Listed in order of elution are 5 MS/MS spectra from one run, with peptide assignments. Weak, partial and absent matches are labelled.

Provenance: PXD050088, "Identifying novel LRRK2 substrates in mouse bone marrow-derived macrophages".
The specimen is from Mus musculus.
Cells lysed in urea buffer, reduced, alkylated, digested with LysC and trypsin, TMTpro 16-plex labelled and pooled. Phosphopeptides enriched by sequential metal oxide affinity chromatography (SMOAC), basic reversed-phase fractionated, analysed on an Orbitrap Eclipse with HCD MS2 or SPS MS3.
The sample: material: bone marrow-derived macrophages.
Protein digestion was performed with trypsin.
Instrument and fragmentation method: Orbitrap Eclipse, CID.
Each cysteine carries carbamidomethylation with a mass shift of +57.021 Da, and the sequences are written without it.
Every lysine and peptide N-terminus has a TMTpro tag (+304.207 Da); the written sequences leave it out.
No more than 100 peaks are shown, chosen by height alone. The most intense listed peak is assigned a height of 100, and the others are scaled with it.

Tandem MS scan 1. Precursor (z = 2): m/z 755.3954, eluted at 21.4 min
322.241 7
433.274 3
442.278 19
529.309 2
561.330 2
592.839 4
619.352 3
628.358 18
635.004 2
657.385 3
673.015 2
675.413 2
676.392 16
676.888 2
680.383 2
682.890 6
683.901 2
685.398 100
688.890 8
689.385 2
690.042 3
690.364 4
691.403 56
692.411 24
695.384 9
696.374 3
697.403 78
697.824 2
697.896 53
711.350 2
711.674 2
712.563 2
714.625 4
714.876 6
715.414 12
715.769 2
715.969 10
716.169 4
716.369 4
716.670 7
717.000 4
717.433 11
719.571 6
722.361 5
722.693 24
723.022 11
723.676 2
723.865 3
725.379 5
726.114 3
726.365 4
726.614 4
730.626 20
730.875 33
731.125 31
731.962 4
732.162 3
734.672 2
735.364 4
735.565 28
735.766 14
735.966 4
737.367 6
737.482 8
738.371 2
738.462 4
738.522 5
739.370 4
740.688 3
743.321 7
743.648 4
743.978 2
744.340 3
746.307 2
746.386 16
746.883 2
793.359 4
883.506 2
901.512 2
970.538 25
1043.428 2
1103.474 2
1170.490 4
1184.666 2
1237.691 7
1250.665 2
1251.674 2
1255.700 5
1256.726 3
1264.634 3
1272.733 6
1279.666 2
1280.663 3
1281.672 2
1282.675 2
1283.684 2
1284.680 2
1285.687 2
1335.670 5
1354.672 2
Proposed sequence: QQRPSS[Phospho]PVAR
Est. probability: 0.85
Alternative assignments: QQRPS[Phospho]SPVAR, probability 0.05
Bond coverage: 7 of 9
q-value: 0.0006
Order not shown by the fragments: P4-S5, P7-V8
Annotated peaks, assuming the first: 433.274 [b1], 442.278 [y4], 561.330 [b2], 619.352 [b9-H3PO4++], 695.384 [y7-H3PO4], 717.433 [b3], 746.386 [prec-H2O++], 746.883 [prec-H2O++ isotope], 793.359 [y7], 883.506 [b5-H2O], 901.512 [b5], 970.538 [b6-H3PO4], 1237.691 [b9-H3PO4], 1264.634 [b8], 1335.670 [b9]

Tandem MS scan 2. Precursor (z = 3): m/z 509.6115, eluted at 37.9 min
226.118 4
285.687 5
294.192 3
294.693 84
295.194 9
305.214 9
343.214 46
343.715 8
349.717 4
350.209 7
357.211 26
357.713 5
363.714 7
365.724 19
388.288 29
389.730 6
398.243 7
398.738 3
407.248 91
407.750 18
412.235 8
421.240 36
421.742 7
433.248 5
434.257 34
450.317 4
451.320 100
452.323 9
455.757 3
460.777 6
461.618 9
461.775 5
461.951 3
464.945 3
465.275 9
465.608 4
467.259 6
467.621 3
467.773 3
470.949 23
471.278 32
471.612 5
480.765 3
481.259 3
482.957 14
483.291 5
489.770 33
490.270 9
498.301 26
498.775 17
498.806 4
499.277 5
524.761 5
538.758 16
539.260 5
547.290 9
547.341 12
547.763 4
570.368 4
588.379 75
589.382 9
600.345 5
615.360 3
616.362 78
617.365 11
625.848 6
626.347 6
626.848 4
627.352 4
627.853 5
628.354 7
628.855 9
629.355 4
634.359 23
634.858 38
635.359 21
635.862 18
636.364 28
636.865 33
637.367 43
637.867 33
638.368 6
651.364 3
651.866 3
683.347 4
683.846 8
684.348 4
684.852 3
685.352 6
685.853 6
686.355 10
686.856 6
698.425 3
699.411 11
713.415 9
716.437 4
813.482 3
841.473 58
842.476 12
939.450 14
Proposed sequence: ELS[Phospho]PQHK
Est. probability: 0.99
Bond coverage: 6 of 6
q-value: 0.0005
Order not shown by the fragments: none
Annotated peaks: 226.118 [int PQ], 294.693 [y2++], 295.194 [y2++ isotope], 305.214 [intact tag], 350.209 [y3-NH3++], 398.738 [y4-NH3++], 407.248 [y4++], 407.750 [y4++ isotope], 434.257 [b1], 451.320 [y1], 452.323 [y1 isotope], 489.770 [b6-H3PO4++], 490.270 [b6-H3PO4++ isotope], 498.301 [y6-H3PO4++], 498.806 [y6-H3PO4++ isotope], 538.758 [b6++], 539.260 [b6++ isotope], 547.290 [y6++], 547.341 [b2], 570.368 [y2-H2O], 588.379 [y2], 589.382 [y2 isotope], 616.362 [b3-H3PO4], 617.365 [b3-H3PO4 isotope], 698.425 [y3-H2O], 699.411 [y3-NH3], 713.415 [b4-H3PO4], 716.437 [y3], 813.482 [y4], 841.473 [b5-H3PO4], 842.476 [b5-H3PO4 isotope], 939.450 [b5]

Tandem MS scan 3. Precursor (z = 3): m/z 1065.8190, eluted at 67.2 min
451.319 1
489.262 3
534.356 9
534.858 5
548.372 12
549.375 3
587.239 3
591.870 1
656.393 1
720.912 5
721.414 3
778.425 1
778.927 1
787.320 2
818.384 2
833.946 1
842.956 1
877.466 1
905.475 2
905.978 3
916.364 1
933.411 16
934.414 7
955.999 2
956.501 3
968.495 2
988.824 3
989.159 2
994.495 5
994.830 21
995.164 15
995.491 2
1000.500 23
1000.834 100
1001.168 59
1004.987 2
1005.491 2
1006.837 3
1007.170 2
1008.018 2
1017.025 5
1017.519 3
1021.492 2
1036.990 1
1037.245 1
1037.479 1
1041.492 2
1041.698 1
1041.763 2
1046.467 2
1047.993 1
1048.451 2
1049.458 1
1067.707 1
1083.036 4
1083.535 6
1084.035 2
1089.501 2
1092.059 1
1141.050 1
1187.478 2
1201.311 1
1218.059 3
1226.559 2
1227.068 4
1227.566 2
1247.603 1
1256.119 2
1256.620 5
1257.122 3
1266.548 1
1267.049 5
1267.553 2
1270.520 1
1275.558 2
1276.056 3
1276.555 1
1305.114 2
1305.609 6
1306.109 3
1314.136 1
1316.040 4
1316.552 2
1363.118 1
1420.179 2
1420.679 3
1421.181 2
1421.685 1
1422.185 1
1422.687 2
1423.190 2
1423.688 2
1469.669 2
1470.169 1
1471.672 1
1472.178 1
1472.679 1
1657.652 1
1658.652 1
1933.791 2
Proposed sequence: S[Phospho]DAEEDGVTGS[Phospho]QDEEDSKPK
Est. probability: 0.90
Alternative assignments: S[Phospho]DAEEDGVT[Phospho]GSQDEEDSKPK, probability 0.10
Bond coverage: 12 of 19
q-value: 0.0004
Order not shown by the fragments: S1-D2, A3-E4, G7-V8, T9-Q12, S17-K18
Annotated peaks, assuming the first: 451.319 [y1], 489.262 [b2-H3PO4], 534.356 [y4++], 534.858 [y4++ isotope], 548.372 [y2], 549.375 [y2 isotope], 587.239 [b2], 591.870 [y5++], 656.393 [y6++], 720.912 [y7++], 721.414 [y7++ isotope], 778.425 [y8++], 778.927 [y8++ isotope], 787.320 [b4], 818.384 [b5-H3PO4], 833.946 [y9-NH3++], 905.475 [y11-H3PO4++], 905.978 [y11-H3PO4++ isotope], 916.364 [b5], 933.411 [b6-H3PO4], 934.414 [b6-H3PO4 isotope], 955.999 [y12-H3PO4++], 956.501 [y12-H3PO4++ isotope], 1004.987 [y12++], 1005.491 [y12++ isotope], 1067.707 [y4], 1083.036 [y14++], 1083.535 [y14++ isotope], 1084.035 [y14++ 2nd isotope], 1089.501 [b8-H3PO4], 1187.478 [b8], 1256.119 [y18-H3PO4++], 1256.620 [y18-H3PO4++ isotope], 1257.122 [y18-H3PO4++ 2nd isotope], 1270.520 [b9-H2O], 1275.558 [b18-H3PO4++], 1276.056 [b18-H3PO4++ isotope], 1276.555 [b18-H3PO4++ 2nd isotope], 1305.114 [y18++], 1305.609 [y18++ isotope], 1306.109 [y18++ 2nd isotope], 1657.652 [b13-H3PO4], 1658.652 [b13-H3PO4 isotope]

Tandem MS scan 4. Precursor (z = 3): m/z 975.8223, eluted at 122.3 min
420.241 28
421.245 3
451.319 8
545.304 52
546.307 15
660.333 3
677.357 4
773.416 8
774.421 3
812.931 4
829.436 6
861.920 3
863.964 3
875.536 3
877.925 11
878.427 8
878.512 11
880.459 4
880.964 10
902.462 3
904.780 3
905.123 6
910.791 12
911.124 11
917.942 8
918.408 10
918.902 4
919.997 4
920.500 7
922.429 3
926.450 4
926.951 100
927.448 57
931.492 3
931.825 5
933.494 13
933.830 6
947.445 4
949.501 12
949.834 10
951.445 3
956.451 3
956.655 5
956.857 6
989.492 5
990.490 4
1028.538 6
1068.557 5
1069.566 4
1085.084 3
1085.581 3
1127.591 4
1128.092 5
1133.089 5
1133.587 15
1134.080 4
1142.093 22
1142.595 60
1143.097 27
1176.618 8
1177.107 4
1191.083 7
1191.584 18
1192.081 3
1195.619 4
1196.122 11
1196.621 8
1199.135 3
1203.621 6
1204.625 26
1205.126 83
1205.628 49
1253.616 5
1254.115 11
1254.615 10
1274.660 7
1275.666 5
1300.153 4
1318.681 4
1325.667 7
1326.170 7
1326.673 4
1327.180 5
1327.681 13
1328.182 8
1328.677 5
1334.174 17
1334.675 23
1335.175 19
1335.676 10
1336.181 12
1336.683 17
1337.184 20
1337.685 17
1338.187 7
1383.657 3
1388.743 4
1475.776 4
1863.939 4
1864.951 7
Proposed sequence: DGPPSALGS[Phospho]RESLATLSELDLGAER
Est. probability: 0.95
Bond coverage: 10 of 24
Order not shown by the fragments: G2-A6, L7-S9, R10-L13, T15-L16, L21-R25
Annotated peaks: 420.241 [b1], 421.245 [b1 isotope], 545.304 [y5], 546.307 [y5 isotope], 660.333 [y6], 677.357 [b11-H3PO4++], 773.416 [y7], 774.421 [y7 isotope], 812.931 [b14-H3PO4++], 829.436 [b6], 861.920 [b14++], 880.459 [y16++], 902.462 [y8], 919.997 [b16-H3PO4++], 920.500 [b16-H3PO4++ isotope], 989.492 [y9], 990.490 [y9 isotope], 1068.557 [b9-H3PO4], 1069.566 [b9-H3PO4 isotope], 1127.591 [y22-H3PO4++], 1128.092 [y22-H3PO4++ isotope], 1142.093 [b20-H3PO4++], 1191.083 [b20++], 1191.584 [b20++ isotope], 1192.081 [b20++ 2nd isotope], 1203.621 [y11], 1204.625 [y24-H3PO4++], 1253.616 [y24++], 1254.115 [y24++ isotope], 1254.615 [y24++ 2nd isotope], 1274.660 [y12], 1275.666 [y12 isotope]

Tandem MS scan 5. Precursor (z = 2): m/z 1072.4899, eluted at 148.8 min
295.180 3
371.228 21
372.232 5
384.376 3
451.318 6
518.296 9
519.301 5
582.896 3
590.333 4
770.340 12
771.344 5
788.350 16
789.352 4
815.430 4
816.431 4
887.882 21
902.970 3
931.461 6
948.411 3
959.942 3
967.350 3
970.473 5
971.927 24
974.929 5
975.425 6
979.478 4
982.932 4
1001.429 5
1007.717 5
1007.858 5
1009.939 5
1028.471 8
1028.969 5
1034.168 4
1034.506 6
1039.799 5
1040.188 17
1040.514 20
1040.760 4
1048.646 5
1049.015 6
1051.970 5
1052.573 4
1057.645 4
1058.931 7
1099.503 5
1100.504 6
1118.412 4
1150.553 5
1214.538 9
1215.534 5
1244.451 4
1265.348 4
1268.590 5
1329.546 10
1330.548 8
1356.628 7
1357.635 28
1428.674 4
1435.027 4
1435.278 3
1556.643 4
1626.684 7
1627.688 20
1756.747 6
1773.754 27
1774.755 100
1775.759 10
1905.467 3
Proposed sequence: SS[Phospho]ASAPDVDDPEAFPALA
Est. probability: 0.50
Alternative assignments: S[Phospho]SASAPDVDDPEAFPALA, probability 0.30; SSAS[Phospho]APDVDDPEAFPALA, probability 0.15
Annotated peaks, assuming the first: 371.228 [y4], 372.232 [y4 isotope], 518.296 [y5], 519.301 [y5 isotope], 770.340 [b5-H2O], 771.344 [b5-H2O isotope], 788.350 [b5], 789.352 [b5 isotope], 815.430 [y8], 816.431 [y8 isotope], 1099.503 [b8], 1100.504 [b8 isotope], 1329.546 [b10], 1330.548 [b10 isotope], 1356.628 [y13], 1626.684 [b13], 1773.754 [b14]